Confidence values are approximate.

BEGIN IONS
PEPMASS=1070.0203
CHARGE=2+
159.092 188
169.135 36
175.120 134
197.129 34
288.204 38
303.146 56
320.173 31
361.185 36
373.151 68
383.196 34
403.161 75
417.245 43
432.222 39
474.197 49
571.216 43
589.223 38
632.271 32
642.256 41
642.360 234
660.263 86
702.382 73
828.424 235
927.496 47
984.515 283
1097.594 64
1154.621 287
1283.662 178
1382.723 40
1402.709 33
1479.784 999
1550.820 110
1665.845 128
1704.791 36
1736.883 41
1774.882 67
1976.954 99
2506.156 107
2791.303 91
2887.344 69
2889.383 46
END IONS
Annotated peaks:
y1 +R 175.120
y3 +AD 361.185
y4 +A 432.222
y6 +PL 642.360
y8 +GE 828.424
y9 +V 927.496
y10 +G 984.515
y11 +L 1097.594
y12 +G 1154.621
y13 +E 1283.662
y14 +V 1382.723
y15 +P 1479.784
y16 +A 1550.820
y17 +D 1665.845
y18 +A 1736.883
b3 +TDW 403.161
b4 +A 474.197
b5 +D 589.223
b6 +A 660.263
b5-18 571.216
b6-18 642.256
a6 632.271
internal PV-28 169.135
internal PV 197.129
internal DWA 373.151
internal DAPV 383.196
immonium W 159.092
Ranked matches:
1. TDWADAPVEGLGVGEPLAADR [0.99]
Mods: none | Mass error: -0.9 ppm | Bond coverage: 15 of 20 | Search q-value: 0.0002 | Protein match: Aromatic ring-opening dioxygenase LigB (SRIMR7_10270, A0ABY3YYU5) | Position in protein: 106-126 | Organism: Streptomyces rimosus | Observed mass: 2138.026 Da

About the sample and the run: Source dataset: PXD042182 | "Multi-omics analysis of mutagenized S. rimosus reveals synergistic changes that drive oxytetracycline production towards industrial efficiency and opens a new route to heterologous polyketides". Species of origin: Streptomyces rimosus subsp. rimosus. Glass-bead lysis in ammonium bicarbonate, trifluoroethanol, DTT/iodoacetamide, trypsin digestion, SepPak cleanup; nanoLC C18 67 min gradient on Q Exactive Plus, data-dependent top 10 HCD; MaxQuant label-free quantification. The sample: material: cells. Enzyme: trypsin. Peaks come from MaxQuant's processed lists, in which most multiply charged fragments are given as 1+.